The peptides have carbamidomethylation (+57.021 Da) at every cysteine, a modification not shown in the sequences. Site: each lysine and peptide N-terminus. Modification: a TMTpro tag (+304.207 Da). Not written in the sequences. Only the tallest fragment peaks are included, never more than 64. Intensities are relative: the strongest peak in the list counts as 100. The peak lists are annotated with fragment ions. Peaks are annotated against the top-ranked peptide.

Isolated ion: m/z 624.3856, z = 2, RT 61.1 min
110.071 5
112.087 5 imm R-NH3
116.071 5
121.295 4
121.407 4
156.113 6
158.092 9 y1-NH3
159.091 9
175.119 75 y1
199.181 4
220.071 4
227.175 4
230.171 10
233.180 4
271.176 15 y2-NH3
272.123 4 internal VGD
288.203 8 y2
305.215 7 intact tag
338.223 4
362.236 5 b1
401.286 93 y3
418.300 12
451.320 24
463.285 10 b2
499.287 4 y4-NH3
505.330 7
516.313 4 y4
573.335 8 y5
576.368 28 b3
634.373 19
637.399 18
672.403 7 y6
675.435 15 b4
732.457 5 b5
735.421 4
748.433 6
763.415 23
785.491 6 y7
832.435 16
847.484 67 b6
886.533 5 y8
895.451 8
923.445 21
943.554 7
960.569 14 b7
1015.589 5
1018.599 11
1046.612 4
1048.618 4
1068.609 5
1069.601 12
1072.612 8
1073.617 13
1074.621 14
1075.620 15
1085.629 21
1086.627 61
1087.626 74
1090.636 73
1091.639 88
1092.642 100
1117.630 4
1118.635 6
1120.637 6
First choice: GTLVGDILR
Probability correct: 0.99
Alternative assignments: none found
Modifications: only the fixed ones
Mass error: -0.3 ppm
Share of listed intensity explained: 34%
Cleavages seen: 8 of 8
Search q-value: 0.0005
From protein: Protein arginine methyltransferase NDUFAF7, mitochondrial (NDUFAF7, Q7L592)
Residues whose order the peaks leave open: none

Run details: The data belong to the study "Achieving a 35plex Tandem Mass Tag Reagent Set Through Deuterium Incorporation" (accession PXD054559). This sample is of Homo sapiens origin. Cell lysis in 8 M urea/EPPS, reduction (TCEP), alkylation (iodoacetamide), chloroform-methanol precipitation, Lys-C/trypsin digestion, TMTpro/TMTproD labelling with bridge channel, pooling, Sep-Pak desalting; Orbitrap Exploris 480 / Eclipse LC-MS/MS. Conditions of this sample: material: cells. Digestion: trypsin. Ion dissociation was performed by HCD.